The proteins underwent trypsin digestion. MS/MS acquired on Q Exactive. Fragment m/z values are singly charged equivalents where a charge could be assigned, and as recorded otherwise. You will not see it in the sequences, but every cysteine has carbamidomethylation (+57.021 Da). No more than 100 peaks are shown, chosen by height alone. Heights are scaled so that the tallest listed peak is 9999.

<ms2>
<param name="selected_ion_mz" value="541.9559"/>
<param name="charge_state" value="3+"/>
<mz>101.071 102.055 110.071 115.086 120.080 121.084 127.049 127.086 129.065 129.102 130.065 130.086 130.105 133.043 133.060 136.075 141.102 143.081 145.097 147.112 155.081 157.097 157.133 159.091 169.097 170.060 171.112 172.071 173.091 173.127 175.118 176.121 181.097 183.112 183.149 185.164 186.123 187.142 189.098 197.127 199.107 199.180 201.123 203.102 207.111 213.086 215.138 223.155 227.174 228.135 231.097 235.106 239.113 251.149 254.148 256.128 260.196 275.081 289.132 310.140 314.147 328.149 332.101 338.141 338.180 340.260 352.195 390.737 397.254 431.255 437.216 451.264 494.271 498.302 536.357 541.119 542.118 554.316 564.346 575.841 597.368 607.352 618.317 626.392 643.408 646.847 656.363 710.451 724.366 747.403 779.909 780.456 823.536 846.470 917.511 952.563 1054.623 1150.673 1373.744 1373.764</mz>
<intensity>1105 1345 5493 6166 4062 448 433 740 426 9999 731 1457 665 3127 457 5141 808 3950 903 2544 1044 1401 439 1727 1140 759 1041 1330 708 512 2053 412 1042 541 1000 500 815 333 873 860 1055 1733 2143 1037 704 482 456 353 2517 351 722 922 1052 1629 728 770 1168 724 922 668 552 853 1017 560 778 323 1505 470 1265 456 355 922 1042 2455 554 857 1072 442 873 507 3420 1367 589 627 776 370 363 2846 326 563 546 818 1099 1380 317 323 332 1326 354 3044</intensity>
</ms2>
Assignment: AAGNCPTELLVTHLK, confident
Mods: only the fixed ones | Formula: C70H118N20O22S | Explained intensity: 44% | Neutral mass: 1622.846 Da | Order not fixed by the main ion series: G3-N4, P6-E8
Assignments:
E immonium: 102.055
H immonium: 110.071
a2: 115.086
y1-H2O: 129.102
y1-NH3: 130.086
y1-H2O iso1: 130.105
C(cam) immonium: 133.043
b2: 143.081
y1: 147.112
y2: 260.196
int(PTE-H2O): 310.140
b4: 314.147
int(PTE): 328.149
int(GNC): 332.101
int(VTH): 338.180
int(THL): 352.195
y3: 397.254
int(LVTH): 451.264
y4: 498.302
int(PTELL): 554.316
y10²⁺: 575.841
y5: 597.368
y11-H2O²⁺: 646.847
y6: 710.451
y7: 823.536
y10: 1150.673